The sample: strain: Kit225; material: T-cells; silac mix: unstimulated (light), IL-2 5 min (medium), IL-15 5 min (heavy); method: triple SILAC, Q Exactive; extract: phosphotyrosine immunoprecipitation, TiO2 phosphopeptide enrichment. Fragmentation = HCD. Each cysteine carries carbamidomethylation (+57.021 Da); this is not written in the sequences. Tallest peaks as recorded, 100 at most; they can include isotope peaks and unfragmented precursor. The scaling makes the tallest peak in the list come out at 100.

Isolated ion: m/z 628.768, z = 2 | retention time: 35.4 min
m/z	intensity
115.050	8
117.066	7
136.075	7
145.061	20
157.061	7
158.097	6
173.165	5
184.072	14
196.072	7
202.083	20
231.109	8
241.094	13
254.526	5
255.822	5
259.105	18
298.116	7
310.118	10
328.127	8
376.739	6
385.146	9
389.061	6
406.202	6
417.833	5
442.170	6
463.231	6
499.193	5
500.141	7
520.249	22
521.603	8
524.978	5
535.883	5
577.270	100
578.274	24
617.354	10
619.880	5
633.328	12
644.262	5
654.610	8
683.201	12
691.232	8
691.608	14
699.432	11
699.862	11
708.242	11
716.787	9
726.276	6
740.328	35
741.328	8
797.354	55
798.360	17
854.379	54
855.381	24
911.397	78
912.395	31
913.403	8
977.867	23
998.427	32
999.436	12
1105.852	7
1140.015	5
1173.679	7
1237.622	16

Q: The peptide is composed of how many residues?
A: Number of residues: 16.

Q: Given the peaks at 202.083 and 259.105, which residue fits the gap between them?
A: The gap amounts to 57.022; the matching residue is glycine (G) at residue mass 57.021.

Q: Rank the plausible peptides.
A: SGGGSGGGYGGGSGSR, probability 0.99

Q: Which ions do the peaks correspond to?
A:
internal-GG 115.050
a2 117.066
imm. Y 136.075
b2 145.061
b3-H2O 184.072
b3 202.083
a4 231.109
b4-H2O 241.094
b4 259.105
b5-H2O 328.127
b6-H2O 385.146
y4 406.202
b7-H2O 442.170
y5 463.231
b8-H2O 499.193
y6 520.249
y7 577.270
y7 iso1 578.274
y8 740.328
y8 iso1 741.328
y9 797.354
y9 iso1 798.360
y10 854.379
y10 iso1 855.381
y11 911.397
y11 iso1 912.395
y11 iso2 913.403
y12 998.427
y12 iso1 999.436

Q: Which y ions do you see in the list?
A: y4, y5, y6, y7, y8, y9, y10, y11 and y12.

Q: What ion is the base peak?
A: Assignment for m/z 577.270: y7, i.e. the last 7 residues (GGGSGSR), charge 1+.

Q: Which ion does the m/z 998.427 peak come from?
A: Identity of m/z 998.427: y12 - the last 12 residues (SGGGYGGGSGSR), charge 1+.